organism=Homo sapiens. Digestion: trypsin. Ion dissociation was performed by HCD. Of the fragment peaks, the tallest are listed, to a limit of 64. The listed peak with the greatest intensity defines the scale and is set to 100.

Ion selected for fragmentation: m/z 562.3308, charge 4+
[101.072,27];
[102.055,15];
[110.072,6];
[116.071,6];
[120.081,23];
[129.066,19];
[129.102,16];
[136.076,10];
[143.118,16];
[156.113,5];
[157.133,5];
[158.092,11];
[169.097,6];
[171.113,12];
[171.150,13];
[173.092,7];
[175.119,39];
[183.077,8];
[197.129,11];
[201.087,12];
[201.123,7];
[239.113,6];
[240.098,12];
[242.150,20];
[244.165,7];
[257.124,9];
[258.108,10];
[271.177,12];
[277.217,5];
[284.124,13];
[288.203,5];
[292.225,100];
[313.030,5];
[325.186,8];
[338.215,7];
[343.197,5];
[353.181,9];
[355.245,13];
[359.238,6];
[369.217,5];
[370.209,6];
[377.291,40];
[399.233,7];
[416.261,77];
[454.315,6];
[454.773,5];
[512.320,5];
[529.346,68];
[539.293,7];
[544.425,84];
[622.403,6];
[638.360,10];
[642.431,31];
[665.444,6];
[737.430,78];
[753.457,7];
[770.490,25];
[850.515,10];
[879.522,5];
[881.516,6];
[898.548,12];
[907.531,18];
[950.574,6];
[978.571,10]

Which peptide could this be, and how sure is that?
VVRVPADLGAEAGLQQLLGALR, probability 0.99

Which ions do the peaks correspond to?
- y1, 175.12
- y2, 288.20
- y3, 359.24
- y4, 416.26
- y5, 529.35
- y6, 642.43
- y7, 770.49
- y8, 898.55
- b3, 355.25
- b4, 454.32
- b6, 622.40
- b7, 737.43
- b7²⁺, 369.22
- b8, 850.52
- b9, 907.53
- b10, 978.57
- y1-NH3, 158.09
- y2-NH3, 271.18
- y4-NH3, 399.23
- y5-NH3, 512.32
- y7-NH3, 753.46
- y8-NH3, 881.52
- b3-NH3, 338.22
- a2, 171.15
- a10, 950.57
- int. GA, 129.07
- int. LG-CO, 143.12
- int. PA, 169.10
- int. LG, 171.11
- int. AE-CO, 173.09
- int. AE-H2O, 183.08
- int. VP, 197.13
- int. AE, 201.09
- int. GAE-H2O, 240.10
- int. LQ, 242.15
- int. QQ, 257.12
- int. GAE, 258.11
- int. PAD, 284.12
- int. LQQ, 370.21
- Q immonium, 101.07
- E immonium, 102.06

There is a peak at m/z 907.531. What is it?
m/z 907.531 is assigned as b9, that is, the first 9 residues (VVRVPADLG), charge 1+.

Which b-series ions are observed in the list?
b3, b4, b6, b7, b8, b9 and b10.